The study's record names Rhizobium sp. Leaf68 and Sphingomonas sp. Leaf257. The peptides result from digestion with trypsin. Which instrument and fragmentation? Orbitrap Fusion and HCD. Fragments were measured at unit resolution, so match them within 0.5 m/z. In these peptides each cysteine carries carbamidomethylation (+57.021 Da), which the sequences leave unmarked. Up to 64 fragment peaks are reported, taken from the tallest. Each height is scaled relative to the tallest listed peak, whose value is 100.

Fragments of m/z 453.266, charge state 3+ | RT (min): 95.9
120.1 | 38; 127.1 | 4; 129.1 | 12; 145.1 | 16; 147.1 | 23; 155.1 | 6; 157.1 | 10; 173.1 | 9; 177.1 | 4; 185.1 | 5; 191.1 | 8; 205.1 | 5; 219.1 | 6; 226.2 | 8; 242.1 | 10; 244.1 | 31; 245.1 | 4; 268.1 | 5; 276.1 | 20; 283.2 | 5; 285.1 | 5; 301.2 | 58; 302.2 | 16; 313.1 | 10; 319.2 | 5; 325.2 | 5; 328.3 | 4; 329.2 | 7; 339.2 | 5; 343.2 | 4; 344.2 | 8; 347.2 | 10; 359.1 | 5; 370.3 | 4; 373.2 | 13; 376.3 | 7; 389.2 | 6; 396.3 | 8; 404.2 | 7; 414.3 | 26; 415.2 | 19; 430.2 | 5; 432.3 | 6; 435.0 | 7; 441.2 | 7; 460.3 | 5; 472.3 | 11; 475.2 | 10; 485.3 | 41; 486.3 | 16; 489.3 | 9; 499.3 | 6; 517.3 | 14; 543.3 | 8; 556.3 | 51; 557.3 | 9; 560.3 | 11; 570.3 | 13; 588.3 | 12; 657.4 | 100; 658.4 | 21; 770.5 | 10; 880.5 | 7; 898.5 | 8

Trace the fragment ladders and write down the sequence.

From precursor m/z 453.266 and charge 3+, the neutral mass comes to 1356.776 Da.

We read the y series from the C-terminus, starting from water plus a proton (19.018):
y1 147.1: +128.1 = K/Q
y2 244.1: +97.0 = P
y3 301.2: +57.1 = G
y4 414.3: +113.1 = L/I
y5 485.3: +71.0 = A
y6 556.3: +71.0 = A
y7 657.4: +101.1 = T
y8 770.5: +113.1 = L/I
y? 898.5: +128.0 = a mass that would fit K/Q, or A + G
Last y -> MH+ (whole peptide): 459.3 = an unresolved gap

Series: b; read from: N-terminus; start: a proton (1.007):
b? 129.1: +128.1 = a mass that would fit K/Q, or A + G
b? 276.1: +147.0 = F
b? 347.2: +71.1 = A
b? 460.3: +113.1 = L/I
b? 517.3: +57.0 = G
b? 588.3: +71.0 = A

What the steps support is {128.1}FALGALTAALGP(K/Q); they leave the rest open. Leu and Ile weigh the same, so both are written L.

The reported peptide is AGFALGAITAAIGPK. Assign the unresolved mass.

128.1: AG, 128.059 by calculation
Its calculated mass is 1356.777 Da, and the precursor gives 1356.776.

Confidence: firm, 99%
Explained peaks: 657.4 = y7+ | 301.2 = y3+ | 556.3 = y6+ | 485.3 = y5+ | 120.1 = immonium F | 244.1 = y2+ | 414.3 = y4+ | 147.1 = y1+ | 658.4 = y7+ iso1 | 276.1 = b3+ | 486.3 = y5+ iso1 | 517.3 = b6+ | 570.3 = b7-H2O+ | 129.1 = b2+ | 588.3 = b7+ | 770.5 = y8+ | 347.2 = b4+ | 489.3 = a6+ | 557.3 = y6+ iso1 | 898.5 = y10+ | 226.2 = y2-H2O+ | 396.3 = y4-H2O+ | 880.5 = y10-H2O+ | 432.3 = a5+ | 499.3 = b6-H2O+ | 283.2 = y3-H2O+ | 460.3 = b5+ | 319.2 = a4+